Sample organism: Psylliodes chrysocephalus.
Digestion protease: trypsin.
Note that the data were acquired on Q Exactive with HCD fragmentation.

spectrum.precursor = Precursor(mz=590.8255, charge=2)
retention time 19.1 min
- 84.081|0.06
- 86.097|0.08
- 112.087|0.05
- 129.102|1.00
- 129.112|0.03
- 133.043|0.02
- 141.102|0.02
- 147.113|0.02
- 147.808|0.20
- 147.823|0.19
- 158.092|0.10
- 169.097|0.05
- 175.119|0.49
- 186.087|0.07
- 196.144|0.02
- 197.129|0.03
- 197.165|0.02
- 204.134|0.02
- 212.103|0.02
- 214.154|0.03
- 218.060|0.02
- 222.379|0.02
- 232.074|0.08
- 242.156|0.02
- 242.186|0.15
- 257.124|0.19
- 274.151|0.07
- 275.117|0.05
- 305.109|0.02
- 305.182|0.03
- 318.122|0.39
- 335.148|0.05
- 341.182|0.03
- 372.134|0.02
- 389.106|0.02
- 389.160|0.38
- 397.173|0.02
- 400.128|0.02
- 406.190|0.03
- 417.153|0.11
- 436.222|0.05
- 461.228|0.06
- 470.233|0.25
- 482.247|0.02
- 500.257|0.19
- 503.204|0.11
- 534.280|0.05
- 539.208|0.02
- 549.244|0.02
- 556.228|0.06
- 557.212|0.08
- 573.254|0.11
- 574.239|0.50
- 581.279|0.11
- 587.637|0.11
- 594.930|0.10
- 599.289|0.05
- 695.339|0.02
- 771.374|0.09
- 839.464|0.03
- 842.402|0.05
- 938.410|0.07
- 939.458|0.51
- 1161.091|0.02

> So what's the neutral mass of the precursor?
1179.636 Da [(m/z − 1.00728) × 2].

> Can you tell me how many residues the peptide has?
The peptide is 11 residues long.

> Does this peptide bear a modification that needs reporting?
No, there is none to report.

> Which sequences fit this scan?
IKPATAYMTGK, 99%

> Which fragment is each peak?
147.113 is y(1), 204.134 is y(2), 305.182 is y(3), 436.222 is y(4), 599.289 is y(5), 771.374 is y(7), 842.402 is y(8), 939.458 is y(9), 470.233 is y(9)(2+), 534.280 is y(10)(2+), 242.186 is b(2), 129.102 is y(1)-H2O, 581.279 is y(5)-H2O, 461.228 is y(9)-H2O(2+), 341.182 is int(PATA), 84.081 is imm. K-NH3, 86.097 is imm. L/I

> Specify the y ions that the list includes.
y1, y2, y3, y4, y5, y7, y8, y9 and y10.